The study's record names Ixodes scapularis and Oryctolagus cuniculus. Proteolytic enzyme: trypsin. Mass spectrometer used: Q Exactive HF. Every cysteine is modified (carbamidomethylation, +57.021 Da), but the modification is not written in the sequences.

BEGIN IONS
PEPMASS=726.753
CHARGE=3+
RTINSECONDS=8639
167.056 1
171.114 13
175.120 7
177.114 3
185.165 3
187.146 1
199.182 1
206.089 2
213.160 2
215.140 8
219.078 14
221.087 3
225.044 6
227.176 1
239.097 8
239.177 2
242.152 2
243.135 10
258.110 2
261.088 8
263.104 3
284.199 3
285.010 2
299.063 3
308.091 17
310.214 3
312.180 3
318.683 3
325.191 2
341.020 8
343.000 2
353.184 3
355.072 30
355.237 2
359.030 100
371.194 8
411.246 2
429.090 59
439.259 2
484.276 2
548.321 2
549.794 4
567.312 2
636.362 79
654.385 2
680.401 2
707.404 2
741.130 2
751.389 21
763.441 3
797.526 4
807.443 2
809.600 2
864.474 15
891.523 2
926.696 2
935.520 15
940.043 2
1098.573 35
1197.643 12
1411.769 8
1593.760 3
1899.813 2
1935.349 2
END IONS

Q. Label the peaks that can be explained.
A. 175.120 -> y1 +R; 312.180 -> y2 +H; 411.246 -> y3 +V; 636.362 -> y5 +PQ; 318.683 -> y5++; 751.389 -> y6 +D; 864.474 -> y7 +I; 935.520 -> y8 +A; 1098.573 -> y9 +Y; 549.794 -> y9++; 1197.643 -> y10 +V; 1411.769 -> y12 +TL; 171.114 -> b2 +AV; 284.199 -> b3 +I; 654.385 -> b6 +EQL; 325.191 -> internal PQV; 353.184 -> internal IEQ-H2O; 355.237 -> internal QLL; 371.194 -> internal IEQ

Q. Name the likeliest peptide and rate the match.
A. AVIEQLLTLVYAIDPQVHR
ID confidence: 99%

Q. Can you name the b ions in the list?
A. b2, b3 and b6.

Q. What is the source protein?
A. V-type proton ATPase subunit G (8042417, B7QK14, Ixodes scapularis), residues 94 to 112.

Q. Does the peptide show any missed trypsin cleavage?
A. Missed cleavages: none.